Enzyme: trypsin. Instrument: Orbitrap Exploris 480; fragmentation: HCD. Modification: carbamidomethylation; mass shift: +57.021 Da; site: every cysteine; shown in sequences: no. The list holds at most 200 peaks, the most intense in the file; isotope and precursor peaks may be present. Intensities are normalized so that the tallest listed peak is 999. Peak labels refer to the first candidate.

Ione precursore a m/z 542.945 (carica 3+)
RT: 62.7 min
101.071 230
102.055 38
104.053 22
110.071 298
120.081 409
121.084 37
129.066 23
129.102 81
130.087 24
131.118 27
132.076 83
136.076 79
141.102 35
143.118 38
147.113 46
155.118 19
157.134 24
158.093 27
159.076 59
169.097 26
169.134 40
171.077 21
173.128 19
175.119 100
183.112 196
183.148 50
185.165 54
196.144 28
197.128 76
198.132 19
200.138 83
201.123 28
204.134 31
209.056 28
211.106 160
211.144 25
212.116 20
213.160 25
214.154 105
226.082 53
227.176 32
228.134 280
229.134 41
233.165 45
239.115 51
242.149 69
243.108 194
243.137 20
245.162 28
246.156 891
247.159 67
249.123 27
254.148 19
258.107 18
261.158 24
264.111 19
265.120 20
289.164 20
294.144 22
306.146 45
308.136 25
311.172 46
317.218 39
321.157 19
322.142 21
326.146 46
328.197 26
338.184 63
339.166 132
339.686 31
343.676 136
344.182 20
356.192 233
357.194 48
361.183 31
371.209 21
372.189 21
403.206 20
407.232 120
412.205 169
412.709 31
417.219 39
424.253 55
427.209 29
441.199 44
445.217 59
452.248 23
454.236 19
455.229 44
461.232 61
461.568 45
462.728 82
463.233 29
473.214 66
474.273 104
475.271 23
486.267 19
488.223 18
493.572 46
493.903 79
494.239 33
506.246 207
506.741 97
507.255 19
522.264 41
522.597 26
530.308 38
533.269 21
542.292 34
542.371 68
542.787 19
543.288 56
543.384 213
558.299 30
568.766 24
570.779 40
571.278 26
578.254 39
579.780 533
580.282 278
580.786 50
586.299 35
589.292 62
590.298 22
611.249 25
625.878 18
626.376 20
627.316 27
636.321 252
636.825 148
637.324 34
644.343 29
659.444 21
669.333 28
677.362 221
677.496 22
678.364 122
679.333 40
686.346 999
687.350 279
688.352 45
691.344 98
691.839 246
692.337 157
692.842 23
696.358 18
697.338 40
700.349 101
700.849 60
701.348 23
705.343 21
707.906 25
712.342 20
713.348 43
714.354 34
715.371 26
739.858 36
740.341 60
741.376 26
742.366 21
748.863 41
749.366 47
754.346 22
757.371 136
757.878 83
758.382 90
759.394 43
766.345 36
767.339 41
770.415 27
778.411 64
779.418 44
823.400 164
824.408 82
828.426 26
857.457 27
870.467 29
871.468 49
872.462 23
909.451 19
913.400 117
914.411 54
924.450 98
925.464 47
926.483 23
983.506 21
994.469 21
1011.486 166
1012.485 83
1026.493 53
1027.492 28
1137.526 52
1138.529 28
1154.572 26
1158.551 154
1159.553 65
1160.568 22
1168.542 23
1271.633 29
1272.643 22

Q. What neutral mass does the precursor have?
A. Neutral mass: 1625.813 Da; formula: (m/z − 1.00728) × 3.

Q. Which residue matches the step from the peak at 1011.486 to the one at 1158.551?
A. Difference 147.065, in line with phenylalanine (F) (residue mass 147.068).

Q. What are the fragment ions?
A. 175.119: y1 | 246.156: y2 | 361.183: y3 | 589.292: y5 | 686.346: y6 | 343.676: y6++ | 823.400: y7 | 412.205: y7++ | 924.450: y8 | 462.728: y8++ | 1011.486: y9 | 506.246: y9++ | 1158.551: y10 | 579.780: y10++ | 1271.633: y11 | 636.321: y11++ | 700.349: y12++ | 757.371: y13++ | 228.134: b2 | 356.192: b3 | 691.344: b12++ | 158.093: y1-NH3 | 570.779: y10-H2O++ | 627.316: y11-H2O++ | 691.839: y12-NH3++ | 748.863: y13-NH3++ | 211.106: b2-NH3 | 338.184: b3-H2O | 339.166: b3-NH3 | 452.248: b4-NH3 | 568.766: b10-NH3++ | 200.138: a2 | 328.197: a3 | 214.154: int QL-CO | 233.165: int LF-CO | 239.115: int TH | 242.149: int QL | 243.108: int NQ | 261.158: int LF | 308.136: int STH-H2O | 326.146: int STH | 441.199: int PDLD | 473.214: int FSTH | 101.071: imm Q | 110.071: imm H | 120.081: imm F | 121.084: imm F isotope | 247.159: y2 isotope | 357.194: b3 isotope | 412.709: y7++ isotope | 463.233: y8++ isotope | 571.278: y10-H2O++ isotope | 580.282: y10++ isotope | 580.786: y10++ 2nd isotope | 590.298: y5 isotope | 636.825: y11++ isotope | 637.324: y11++ 2nd isotope | 687.350: y6 isotope | 688.352: y6 2nd isotope | 692.337: y12-NH3++ isotope | 692.842: y12-NH3++ 2nd isotope | 700.849: y12++ isotope | 701.348: y12++ 2nd isotope | 749.366: y13-NH3++ isotope | 757.878: y13++ isotope | 758.382: y13++ 2nd isotope | 824.408: y7 isotope | 1012.485: y9 isotope | 1159.553: y10 isotope | 1272.643: y11 isotope

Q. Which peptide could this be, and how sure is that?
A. LNQLFSTHPDLDAR
Confidence in the match: 99%

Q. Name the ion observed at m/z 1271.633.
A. At m/z 1271.633: y11, corresponding to the last 11 residues (LFSTHPDLDAR), charge 1+.